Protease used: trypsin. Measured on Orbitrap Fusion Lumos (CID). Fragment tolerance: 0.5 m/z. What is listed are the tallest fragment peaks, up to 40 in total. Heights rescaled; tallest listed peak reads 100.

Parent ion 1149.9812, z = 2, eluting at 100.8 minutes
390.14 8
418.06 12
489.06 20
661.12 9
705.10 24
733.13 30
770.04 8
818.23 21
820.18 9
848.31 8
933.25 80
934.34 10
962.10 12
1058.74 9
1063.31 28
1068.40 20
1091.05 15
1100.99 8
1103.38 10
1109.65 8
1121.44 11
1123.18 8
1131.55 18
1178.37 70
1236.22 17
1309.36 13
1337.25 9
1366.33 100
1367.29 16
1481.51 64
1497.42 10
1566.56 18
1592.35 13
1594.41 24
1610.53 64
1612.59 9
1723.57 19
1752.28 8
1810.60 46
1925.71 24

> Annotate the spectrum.
418.06: y3 +GWR, 733.13: y5 +WE, 848.31: y6 +D, 962.10: y7 +N, 1091.05: y8 +E, 1309.36: y10 +M[+15.9949]A, 1366.33: y11 +G, 1481.51: y12 +D, 1610.53: y13 +E, 1723.57: y14 +I, 1810.60: y15 +S, 1925.71: y16 +D, 1068.40: y18 2+ +PI, 489.06: b4, 818.23: b7 +SIE, 933.25: b8 +D, 1337.25: b12, 1566.56: b14 +ND, 1592.35: y13-H2O, 661.12: a6, 934.34: b8 isotope, 1367.29: y11 isotope

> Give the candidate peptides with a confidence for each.
YPIDSIEDGM[+15.9949]AENDWEGWR, 0.99